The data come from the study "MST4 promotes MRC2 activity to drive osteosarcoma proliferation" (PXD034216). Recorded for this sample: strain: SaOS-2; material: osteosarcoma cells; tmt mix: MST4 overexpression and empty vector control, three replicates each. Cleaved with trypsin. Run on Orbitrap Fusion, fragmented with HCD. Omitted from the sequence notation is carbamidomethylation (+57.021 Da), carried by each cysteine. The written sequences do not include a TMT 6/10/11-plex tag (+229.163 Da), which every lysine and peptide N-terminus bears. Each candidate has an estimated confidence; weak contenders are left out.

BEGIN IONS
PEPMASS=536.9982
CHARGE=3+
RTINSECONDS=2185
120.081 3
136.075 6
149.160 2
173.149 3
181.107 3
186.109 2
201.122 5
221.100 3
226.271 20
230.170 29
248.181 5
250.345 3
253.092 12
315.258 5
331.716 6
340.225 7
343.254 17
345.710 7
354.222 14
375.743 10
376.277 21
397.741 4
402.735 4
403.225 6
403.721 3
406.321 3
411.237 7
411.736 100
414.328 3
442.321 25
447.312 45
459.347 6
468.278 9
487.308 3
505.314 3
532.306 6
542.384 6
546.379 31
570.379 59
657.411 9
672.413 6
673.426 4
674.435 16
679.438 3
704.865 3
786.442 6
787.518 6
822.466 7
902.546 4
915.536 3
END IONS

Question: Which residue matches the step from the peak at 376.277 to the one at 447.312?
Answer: The gap equals 71.035 and corresponds to alanine (A), which has a residue mass of 71.037.

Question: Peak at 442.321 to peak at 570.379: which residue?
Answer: The match is glutamine (Q): gap 128.058, residue mass 128.059.

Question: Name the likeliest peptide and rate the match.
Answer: LVQHDLQVAK - very strong

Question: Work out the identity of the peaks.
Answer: 376.277: y1, 447.312: y2, 546.379: y3, 674.435: y4, 787.518: y5, 902.546: y6, 343.254: b1, 442.321: b2, 570.379: b3, 354.222: b4++, 822.466: b5, 411.736: b5++, 468.278: b6++, 532.306: b7++, 657.411: y4-NH3, 345.710: b4-NH3++, 402.735: b5-H2O++, 403.225: b5-NH3++, 315.258: a1, 414.328: a2, 542.384: a3, 253.092: internal HD, 230.170: cleaved tag